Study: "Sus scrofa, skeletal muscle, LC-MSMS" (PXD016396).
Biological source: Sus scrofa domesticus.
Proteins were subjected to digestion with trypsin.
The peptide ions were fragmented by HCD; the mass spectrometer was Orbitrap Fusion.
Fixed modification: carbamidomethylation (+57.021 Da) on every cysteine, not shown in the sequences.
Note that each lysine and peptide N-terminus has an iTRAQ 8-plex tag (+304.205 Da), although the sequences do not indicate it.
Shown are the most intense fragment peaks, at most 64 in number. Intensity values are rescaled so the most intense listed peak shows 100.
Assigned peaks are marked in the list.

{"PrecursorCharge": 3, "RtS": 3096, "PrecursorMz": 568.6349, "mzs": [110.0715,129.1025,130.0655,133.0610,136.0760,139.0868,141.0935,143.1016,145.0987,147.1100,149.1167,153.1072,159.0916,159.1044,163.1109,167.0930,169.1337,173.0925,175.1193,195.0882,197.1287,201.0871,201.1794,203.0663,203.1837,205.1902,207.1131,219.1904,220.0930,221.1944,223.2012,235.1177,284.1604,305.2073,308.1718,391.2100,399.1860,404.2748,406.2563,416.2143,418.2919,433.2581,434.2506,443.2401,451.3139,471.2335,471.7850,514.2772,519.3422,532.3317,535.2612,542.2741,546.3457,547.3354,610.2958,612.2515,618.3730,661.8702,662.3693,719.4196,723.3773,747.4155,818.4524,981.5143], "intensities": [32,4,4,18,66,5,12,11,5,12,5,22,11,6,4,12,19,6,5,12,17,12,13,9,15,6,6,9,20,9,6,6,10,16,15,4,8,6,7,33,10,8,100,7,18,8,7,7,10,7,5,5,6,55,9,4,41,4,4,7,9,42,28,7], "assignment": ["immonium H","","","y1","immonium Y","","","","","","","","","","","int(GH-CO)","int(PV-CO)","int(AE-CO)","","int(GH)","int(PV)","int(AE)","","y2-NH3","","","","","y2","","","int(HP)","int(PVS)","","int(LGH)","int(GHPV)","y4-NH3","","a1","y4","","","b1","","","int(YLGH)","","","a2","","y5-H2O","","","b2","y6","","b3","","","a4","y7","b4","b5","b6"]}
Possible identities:
* EIAEAYLGHPVSN, probability 0.99
Modifications: only the fixed ones | Precursor error: -0.3 ppm | Bond coverage: 10 of 12 | Residues whose order the peaks leave open: G8-H9, P10-V11